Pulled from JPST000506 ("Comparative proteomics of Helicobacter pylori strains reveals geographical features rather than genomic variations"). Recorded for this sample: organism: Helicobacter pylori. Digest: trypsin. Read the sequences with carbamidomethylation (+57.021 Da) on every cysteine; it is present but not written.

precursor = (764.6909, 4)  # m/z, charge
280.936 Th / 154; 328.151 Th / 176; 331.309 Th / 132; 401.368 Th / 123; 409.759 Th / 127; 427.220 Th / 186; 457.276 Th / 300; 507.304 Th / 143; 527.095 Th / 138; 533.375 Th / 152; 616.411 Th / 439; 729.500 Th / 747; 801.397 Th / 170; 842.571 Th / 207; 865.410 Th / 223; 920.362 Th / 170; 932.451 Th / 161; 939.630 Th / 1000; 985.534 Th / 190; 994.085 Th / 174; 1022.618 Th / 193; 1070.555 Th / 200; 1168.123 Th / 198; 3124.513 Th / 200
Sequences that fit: {"VPETPNYVLGVFNLRGNVFPLISLRLK": 0.90}
PTMs: none
Formula: C144H231N37O36
Monoisotopic mass: 3054.7382 Da
Bonds covered: 7 of 26
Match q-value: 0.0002
Source protein: Chemotaxis protein CheW (cheW, O25152)
Residues: 59-85
Protein's organism: Helicobacter pylori
Peak assignments:
616.411: y5+
729.500: y6+
842.571: y7+
939.630: y8+
427.220: b4+
1070.555: b10+
985.534: b18++
328.151: int(PET)